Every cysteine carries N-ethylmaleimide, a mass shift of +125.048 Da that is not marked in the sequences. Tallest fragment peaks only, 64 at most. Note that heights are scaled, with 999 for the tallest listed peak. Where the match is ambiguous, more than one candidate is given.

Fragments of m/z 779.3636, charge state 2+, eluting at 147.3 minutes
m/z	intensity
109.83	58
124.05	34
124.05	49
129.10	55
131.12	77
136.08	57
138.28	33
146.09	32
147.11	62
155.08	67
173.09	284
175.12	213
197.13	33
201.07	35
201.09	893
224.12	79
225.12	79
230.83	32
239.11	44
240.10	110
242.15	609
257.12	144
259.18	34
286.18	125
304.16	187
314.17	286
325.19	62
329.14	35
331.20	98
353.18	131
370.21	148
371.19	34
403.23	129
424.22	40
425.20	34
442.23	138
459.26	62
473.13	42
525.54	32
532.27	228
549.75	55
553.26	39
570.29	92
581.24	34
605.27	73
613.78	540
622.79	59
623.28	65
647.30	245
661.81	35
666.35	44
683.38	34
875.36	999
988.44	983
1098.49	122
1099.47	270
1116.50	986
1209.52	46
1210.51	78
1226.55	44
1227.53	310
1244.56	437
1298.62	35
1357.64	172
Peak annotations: 175.12 (y1 +R) | 304.16 (y2 +E) | 403.23 (y3 +V) | 532.27 (y4 +E) | 647.30 (y5 +D) | 875.36 (y6 +C) | 988.44 (y7 +L) | 1116.50 (y8 +Q) | 1244.56 (y9 +Q) | 622.79 (y9++) | 1357.64 (y10 +I) | 201.09 (b2 +AE) | 314.17 (b3 +I) | 442.23 (b4 +Q) | 570.29 (b5 +Q) | 683.38 (b6 +L) | 1098.49 (y8-H2O) | 1099.47 (y8-NH3) | 549.75 (y8-H2O++) | 1226.55 (y9-H2O) | 1227.53 (y9-NH3) | 613.78 (y9-H2O++) | 424.22 (b4-H2O) | 425.20 (b4-NH3) | 553.26 (b5-NH3) | 666.35 (b6-NH3) | 173.09 (a2) | 286.18 (a3) | 242.15 (internal-IQ) | 257.12 (internal-QQ) | 353.18 (internal-EIQ-H2O) | 370.21 (internal-IQQ) | 371.19 (internal-EIQ) | 473.13 (internal-CDE) | 623.28 (y9++ isotope)
Ranked matches:
#1 AEIQQLCDEVER: 99%
Modifications: only the fixed ones
Theoretical neutral mass: 1556.7141 Da
Precursor mass error: -0.9 ppm
Bonds covered: 10 of 11
Species: Drosophila melanogaster
Measured neutral mass: 1556.713 Da
Residues whose order the peaks leave open: A1-E2

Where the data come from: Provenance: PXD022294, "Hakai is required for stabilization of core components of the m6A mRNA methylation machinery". Biological source: Drosophila melanogaster. The sample: strain: S2R+; material: cells; genotype: control knockdown (lacZ dsRNA). Digestion of the proteins employed trypsin. Instrument: Q Exactive Plus (fragmentation by HCD).